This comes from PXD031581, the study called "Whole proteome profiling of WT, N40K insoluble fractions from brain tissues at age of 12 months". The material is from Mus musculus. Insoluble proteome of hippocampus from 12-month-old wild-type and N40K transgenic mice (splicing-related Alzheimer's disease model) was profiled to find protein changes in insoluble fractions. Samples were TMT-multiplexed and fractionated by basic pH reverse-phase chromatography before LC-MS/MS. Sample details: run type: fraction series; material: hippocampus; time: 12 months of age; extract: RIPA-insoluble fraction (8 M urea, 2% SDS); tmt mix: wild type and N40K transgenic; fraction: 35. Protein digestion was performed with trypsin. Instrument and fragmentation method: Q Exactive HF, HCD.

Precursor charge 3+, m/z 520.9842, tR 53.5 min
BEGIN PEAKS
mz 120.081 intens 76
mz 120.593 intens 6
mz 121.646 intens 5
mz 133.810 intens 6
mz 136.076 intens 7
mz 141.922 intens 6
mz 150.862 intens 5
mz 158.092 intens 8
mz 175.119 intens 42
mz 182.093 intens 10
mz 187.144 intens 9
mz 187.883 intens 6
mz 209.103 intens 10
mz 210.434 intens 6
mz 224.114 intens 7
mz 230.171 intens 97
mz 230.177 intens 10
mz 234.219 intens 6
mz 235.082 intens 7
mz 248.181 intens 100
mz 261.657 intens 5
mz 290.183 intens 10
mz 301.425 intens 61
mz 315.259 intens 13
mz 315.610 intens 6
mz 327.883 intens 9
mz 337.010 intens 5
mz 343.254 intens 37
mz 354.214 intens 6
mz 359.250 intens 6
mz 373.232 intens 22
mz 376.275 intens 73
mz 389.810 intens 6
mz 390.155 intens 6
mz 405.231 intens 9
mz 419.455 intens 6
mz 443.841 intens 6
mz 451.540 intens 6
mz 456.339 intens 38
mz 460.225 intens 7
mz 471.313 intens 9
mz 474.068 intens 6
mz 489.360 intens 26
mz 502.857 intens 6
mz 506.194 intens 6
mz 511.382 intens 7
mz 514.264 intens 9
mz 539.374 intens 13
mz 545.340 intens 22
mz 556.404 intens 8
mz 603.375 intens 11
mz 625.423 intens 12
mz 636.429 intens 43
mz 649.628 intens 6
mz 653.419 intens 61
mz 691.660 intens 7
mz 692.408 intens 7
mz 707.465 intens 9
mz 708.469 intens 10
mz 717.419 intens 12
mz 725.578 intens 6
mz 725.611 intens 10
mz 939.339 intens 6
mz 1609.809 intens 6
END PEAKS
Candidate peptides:
- (+229.16)-LLM(+15.99)NHAFIK(+229.16)	very high
Elemental formula: C67[13C]8H123N15[15N]2O16S | Error: +2.8 ppm | Matched intensity: 48% | Bonds covered: 8 of 8 | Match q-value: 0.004 | Source protein: Dual specificity mitogen-activated protein kinase kinase 2 (Map2k2, Q63932) | Residues: 363-371 | Organism: Mus musculus
Explained peaks: {"120.081": "immonium F", "230.171": "intact tag", "315.259": "a1", "343.254": "b1", "359.250": "y1-17", "376.275": "y1", "456.339": "b2", "489.360": "y2", "539.374": "b3-64", "603.375": "b3", "636.429": "y3", "653.419": "b4-64", "707.465": "y4", "717.419": "b4"}